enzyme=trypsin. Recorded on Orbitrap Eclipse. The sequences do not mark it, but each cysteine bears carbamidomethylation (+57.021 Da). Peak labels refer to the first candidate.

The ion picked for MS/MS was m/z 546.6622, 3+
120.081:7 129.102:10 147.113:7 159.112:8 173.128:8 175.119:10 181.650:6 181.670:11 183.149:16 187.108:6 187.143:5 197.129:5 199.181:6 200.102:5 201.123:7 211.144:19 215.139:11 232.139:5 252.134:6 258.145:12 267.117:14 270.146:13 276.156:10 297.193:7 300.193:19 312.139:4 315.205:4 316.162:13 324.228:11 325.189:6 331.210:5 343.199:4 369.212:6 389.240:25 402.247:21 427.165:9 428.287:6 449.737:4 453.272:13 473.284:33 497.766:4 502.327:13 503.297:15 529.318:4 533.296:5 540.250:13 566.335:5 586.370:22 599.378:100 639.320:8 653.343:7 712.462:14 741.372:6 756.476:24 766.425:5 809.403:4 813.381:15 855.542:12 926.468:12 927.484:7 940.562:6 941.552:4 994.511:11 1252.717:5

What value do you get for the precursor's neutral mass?
1636.965 Da, found by subtracting 1.00728 from the m/z and multiplying the difference by 3.

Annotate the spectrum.
y1 = 175.119; y2 = 232.139; y3 = 331.210; y4 = 402.247; y5 = 473.284; y6 = 586.370; y8 = 756.476; y9 = 855.542; b4 = 343.199; b4-H2O = 325.189; b7-H2O = 566.335; a4 = 315.205; internal-GAA = 200.102

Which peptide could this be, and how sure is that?
AGTIIGAAQVGLLAAVGR (0.99)